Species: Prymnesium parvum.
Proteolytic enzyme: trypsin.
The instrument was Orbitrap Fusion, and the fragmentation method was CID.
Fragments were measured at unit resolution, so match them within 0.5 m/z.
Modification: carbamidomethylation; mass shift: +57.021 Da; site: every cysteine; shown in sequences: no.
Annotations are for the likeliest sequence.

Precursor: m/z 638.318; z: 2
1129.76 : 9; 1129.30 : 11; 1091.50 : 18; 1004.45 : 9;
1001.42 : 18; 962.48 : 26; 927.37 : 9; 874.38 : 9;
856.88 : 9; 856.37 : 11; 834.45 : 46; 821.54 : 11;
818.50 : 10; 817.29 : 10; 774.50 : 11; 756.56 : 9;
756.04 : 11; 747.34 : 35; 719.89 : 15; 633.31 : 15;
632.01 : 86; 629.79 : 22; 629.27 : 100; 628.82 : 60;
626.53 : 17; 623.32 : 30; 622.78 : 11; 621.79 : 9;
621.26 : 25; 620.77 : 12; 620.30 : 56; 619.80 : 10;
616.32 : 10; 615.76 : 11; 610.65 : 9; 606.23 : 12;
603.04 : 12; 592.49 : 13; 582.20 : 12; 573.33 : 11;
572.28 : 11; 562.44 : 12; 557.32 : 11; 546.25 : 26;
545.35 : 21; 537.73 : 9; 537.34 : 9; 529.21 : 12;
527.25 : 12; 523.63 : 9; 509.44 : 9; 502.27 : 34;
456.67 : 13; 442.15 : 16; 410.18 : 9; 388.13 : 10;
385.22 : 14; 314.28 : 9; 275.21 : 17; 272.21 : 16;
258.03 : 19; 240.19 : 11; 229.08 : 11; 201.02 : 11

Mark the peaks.
275.21 [y2 +QK], 388.13 [y3 +L], 502.27 [y4 +N], 633.31 [y5 +M], 747.34 [y6 +N], 834.45 [y7 +S], 962.48 [y8 +Q], 1091.50 [y9 +E], 546.25 [y9^2], 314.28 [b3 +ALE], 442.15 [b4 +Q], 529.21 [b5 +S], 1001.42 [b9], 616.32 [y5-17], 629.27 [precursor-18^2]

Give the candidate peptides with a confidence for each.
1) ALEQSNMNLQK, 99%